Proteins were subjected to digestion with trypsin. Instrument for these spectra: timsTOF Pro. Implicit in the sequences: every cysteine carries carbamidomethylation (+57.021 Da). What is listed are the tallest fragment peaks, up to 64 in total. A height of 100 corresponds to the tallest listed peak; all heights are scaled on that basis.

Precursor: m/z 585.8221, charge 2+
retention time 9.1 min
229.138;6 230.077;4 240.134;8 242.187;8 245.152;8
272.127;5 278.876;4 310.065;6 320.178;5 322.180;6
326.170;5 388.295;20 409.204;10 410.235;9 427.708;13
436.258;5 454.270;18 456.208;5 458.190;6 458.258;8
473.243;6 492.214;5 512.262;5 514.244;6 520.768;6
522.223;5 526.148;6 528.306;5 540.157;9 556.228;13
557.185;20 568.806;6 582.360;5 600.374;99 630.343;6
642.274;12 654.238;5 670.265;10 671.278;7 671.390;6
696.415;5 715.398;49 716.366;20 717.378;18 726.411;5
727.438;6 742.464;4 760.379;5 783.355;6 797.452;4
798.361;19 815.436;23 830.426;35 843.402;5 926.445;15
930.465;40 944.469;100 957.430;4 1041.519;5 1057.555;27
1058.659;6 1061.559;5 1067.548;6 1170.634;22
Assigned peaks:
944.469,y8
600.374,y5
715.398,y6
830.426,y7
1057.555,y9
1170.634,precursor
388.295,y3
454.270,int(PDLK)
242.187,int(LK)
520.768,y9-NH3++
458.190,int(INDD)
783.355,b7
326.170,int(PDL)
582.360,y5-H2O
230.077,int(ND)
Putative IDs:
  IINDDPDLKK: firm
Molecular formula: C51H87N13O18; Calculated monoisotopic mass: 1169.6292 Da; Matched intensity: 49%; Cleavages seen: 6 of 9; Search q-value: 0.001; Protein's organism: Plasmodium berghei; Neutral mass: 1169.630 Da; Residues whose order the peaks leave open: P6-D7, L8-K10